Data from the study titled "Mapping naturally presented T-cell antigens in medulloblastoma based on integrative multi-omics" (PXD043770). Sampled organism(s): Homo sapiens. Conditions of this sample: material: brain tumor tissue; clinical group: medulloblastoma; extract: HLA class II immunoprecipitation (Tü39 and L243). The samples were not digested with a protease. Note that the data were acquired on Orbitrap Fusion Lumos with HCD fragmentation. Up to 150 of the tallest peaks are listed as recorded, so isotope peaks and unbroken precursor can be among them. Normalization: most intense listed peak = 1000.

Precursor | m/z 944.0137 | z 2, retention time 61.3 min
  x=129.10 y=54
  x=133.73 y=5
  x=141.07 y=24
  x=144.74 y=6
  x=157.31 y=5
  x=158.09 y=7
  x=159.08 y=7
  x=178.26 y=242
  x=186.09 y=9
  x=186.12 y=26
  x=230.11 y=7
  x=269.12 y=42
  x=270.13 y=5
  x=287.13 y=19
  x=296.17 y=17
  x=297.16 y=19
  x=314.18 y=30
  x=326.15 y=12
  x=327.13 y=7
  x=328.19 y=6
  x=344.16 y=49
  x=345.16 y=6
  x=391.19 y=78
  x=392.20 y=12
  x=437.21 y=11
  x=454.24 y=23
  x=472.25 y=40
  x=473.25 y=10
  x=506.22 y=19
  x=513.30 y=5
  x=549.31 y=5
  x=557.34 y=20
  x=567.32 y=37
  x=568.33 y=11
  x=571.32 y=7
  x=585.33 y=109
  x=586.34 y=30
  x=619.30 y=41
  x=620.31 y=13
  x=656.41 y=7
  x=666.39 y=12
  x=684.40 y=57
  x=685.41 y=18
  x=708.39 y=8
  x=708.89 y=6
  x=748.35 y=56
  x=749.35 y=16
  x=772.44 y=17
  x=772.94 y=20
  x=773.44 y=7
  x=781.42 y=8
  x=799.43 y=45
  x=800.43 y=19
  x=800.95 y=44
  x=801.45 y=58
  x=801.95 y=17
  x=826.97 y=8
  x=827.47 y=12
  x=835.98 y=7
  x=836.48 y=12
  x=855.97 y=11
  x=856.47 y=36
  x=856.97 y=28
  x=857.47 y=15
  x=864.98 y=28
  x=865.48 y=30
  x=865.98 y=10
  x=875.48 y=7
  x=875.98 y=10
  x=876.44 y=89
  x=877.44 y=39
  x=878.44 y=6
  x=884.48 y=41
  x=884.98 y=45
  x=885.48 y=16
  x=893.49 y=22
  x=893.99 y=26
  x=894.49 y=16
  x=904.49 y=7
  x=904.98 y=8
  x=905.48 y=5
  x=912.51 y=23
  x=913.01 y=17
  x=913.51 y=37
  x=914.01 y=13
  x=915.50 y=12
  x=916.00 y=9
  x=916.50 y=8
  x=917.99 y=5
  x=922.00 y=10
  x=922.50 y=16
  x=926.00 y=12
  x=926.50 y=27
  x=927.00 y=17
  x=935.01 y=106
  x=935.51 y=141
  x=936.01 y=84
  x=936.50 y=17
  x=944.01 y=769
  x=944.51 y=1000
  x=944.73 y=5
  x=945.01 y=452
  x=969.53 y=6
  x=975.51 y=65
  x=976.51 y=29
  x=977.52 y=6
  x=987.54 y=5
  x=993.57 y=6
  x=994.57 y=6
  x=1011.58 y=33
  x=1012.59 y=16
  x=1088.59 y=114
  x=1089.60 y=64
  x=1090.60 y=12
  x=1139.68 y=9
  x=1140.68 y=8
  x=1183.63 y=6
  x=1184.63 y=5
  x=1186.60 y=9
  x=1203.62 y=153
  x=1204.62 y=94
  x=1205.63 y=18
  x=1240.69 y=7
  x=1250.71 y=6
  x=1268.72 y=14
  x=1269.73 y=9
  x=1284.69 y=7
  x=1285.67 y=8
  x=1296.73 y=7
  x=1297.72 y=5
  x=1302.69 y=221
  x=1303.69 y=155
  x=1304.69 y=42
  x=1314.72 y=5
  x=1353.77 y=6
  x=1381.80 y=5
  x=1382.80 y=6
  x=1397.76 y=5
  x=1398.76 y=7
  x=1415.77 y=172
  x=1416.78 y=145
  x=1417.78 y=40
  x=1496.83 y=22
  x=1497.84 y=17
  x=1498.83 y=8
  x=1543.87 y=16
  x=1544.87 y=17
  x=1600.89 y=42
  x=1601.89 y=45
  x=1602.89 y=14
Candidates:
  GTQGKIVDLVKELDRDT: 99%
Modified residues: none
Molecular formula: C80H139N23O29
Monoisotopic mass: 1886.0109 Da
Error: +1.0 ppm
Intensity explained: 89%
Bond coverage: 16 of 16
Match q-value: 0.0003
Protein match: Alpha-1-antitrypsin (SERPINA1, P01009)
Position in protein: 188-204
Order not shown by the fragments: none
Annotated peaks: 391.19 [y3], 506.22 [y4], 619.30 [y5], 748.35 [y6], 876.44 [y7], 975.51 [y8], 1088.59 [y9], 1203.62 [y10], 1302.69 [y11], 1415.77 [y12], 708.39 [y12²⁺], 1543.87 [y13], 772.44 [y13²⁺], 1600.89 [y14], 800.95 [y14²⁺], 864.98 [y15²⁺], 915.50 [y16²⁺], 159.08 [b2], 287.13 [b3], 344.16 [b4], 472.25 [b5], 585.33 [b6], 684.40 [b7], 799.43 [b8], 912.51 [b9], 1011.58 [b10], 1139.68 [b11], 1268.72 [b12], 1381.80 [b13], 1496.83 [b14], 826.97 [b15²⁺], 884.48 [b16²⁺], 1186.60 [y10-NH3], 1284.69 [y11-H2O], 1285.67 [y11-NH3], 1397.76 [y12-H2O], 1398.76 [y12-NH3], 855.97 [y15-H2O²⁺], 856.47 [y15-NH3²⁺], 141.07 [b2-H2O], 269.12 [b3-H2O], 326.15 [b4-H2O], 327.13 [b4-NH3], 454.24 [b5-H2O], 567.32 [b6-H2O], 666.39 [b7-H2O], 781.42 [b8-H2O], 993.57 [b10-H2O], 1250.71 [b12-H2O], 875.48 [b16-H2O²⁺], 875.98 [b16-NH3²⁺], 557.34 [a6], 656.41 [a7], 935.01 [parent-H2O²⁺], 935.51 [parent-NH3²⁺], 944.01 [parent²⁺], 158.09 [internal-QG-CO], 186.09 [internal-QG], 186.12 [internal-GK], 230.11 [internal-TQ], 314.18 [internal-QGK], 328.19 [internal-IVD], 270.13 [b3-H2O M+1], 345.16 [b4 M+1], 392.20 [y3 M+1], 473.25 [b5 M+1], 568.33 [b6-H2O M+1], 586.34 [b6 M+1], 620.31 [y5 M+1], 685.41 [b7 M+1], 708.89 [y12²⁺ M+1], 749.35 [y6 M+1], 772.94 [y13²⁺ M+1], 773.44 [y13²⁺ M+2], 800.43 [b8 M+1], 801.45 [y14²⁺ M+1], 801.95 [y14²⁺ M+2], 827.47 [b15²⁺ M+1], 856.97 [y15-NH3²⁺ M+1], 857.47 [y15-NH3²⁺ M+2], 865.48 [y15²⁺ M+1], 865.98 [y15²⁺ M+2], 877.44 [y7 M+1], 878.44 [y7 M+2], 884.98 [b16²⁺ M+1], 885.48 [b16²⁺ M+2], 916.00 [y16²⁺ M+1], 916.50 [y16²⁺ M+2], 936.01 [parent-NH3²⁺ M+1], 936.50 [parent-NH3²⁺ M+2], 944.51 [parent²⁺ M+1], 945.01 [parent²⁺ M+2], 976.51 [y8 M+1], 977.52 [y8 M+2], 994.57 [b10-H2O M+1], 1012.59 [b10 M+1], 1089.60 [y9 M+1], 1090.60 [y9 M+2], 1140.68 [b11 M+1], 1204.62 [y10 M+1], 1205.63 [y10 M+2], 1269.73 [b12 M+1], 1303.69 [y11 M+1], 1304.69 [y11 M+2], 1382.80 [b13 M+1], 1416.78 [y12 M+1], 1417.78 [y12 M+2], 1497.84 [b14 M+1], 1498.83 [b14 M+2], 1544.87 [y13 M+1], 1601.89 [y14 M+1], 1602.89 [y14 M+2]